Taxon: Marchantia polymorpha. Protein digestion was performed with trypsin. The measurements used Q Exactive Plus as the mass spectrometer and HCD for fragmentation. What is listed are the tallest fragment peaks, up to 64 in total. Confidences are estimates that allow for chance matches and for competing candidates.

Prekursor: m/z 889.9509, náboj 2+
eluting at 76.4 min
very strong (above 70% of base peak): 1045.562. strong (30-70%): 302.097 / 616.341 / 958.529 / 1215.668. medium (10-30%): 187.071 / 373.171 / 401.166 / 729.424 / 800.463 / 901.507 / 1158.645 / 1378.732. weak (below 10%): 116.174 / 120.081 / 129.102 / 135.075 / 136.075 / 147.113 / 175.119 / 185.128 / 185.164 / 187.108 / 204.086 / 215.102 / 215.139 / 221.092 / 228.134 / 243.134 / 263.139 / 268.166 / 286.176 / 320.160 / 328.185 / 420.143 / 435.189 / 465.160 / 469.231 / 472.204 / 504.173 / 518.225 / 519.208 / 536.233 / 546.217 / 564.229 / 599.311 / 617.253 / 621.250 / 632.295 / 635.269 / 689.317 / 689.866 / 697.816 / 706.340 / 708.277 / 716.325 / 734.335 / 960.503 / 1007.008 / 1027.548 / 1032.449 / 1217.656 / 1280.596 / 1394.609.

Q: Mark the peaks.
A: immonium Y = 136.075, y1 = 175.119, AL internal = 185.128, b2 = 187.071, SV internal = 187.108, DV internal = 215.102, YG internal = 221.092, VY internal = 263.139, TAL-H2O internal = 268.166, TAL internal = 286.176, b3 = 302.097, VYG internal = 320.160, a4 = 373.171, b4 = 401.166, DVYG internal = 435.189, a5 = 536.233, b5-H2O = 546.217, b5 = 564.229, y6-NH3 = 599.311, y6 = 616.341, b6 = 621.250, y14^2 = 689.866, a7 = 706.340, b7-H2O = 716.325, y7 = 729.424, b7 = 734.335, y8 = 800.463, y9 = 901.507, y10 = 958.529, y11-H2O = 1027.548, y11 = 1045.562, y12 = 1158.645, y13 = 1215.668, y14 = 1378.732

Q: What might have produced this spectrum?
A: GEDVYGISGTALPTGSVR
How sure: very high, 99%
Alternatives: none found

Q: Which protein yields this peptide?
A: Activating signal cointegrator 1 complex subunit 3 (AXG93_3893s1430, A0A176WBF2), residues 413 to 430; it is shared, with other genes numbering 1.

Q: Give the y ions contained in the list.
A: y1, y6, y7, y8, y9, y10, y11, y12, y13 and y14.

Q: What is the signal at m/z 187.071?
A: The ion b2 accounts for m/z 187.071: the first 2 residues (GE), charge 1+.